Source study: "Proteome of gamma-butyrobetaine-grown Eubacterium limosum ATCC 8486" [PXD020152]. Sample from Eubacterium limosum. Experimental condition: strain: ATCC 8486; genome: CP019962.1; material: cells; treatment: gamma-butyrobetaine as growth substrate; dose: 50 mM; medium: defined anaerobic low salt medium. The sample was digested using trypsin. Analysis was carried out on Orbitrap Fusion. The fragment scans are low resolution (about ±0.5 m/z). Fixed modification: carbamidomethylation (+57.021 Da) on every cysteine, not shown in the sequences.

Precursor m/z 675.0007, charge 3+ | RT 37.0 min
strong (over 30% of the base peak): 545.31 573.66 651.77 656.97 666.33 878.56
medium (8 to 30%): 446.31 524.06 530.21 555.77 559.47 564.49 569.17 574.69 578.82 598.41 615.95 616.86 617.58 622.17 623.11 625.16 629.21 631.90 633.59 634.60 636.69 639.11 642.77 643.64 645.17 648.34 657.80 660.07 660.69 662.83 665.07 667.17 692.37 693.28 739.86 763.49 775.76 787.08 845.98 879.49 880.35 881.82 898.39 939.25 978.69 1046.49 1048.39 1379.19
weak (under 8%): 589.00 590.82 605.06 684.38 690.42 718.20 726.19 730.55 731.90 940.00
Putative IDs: {"DLGVHTEMYVDAFVDIAK": "99%"}
Modifications: none; Elemental formula: C91H139N21O29S; Theoretical neutral mass: 2021.9768 Da; Share of listed intensity explained: 37%; Stretches of unproven order: D1-L2, G3-Y9, D15-A17
Fragment assignments: y4 446.31, b9++ 524.06, y5 545.31, b10-H2O++ 564.49, b10++ 573.66, y11++ or y17+++ 636.69, b12++ 666.33, y6 692.37, y6 isotope 693.28, b13++ 739.86, y7 763.49, y8 878.56, y8 isotope 879.49, y16++ 898.39, b17++ 939.25, b9 1046.49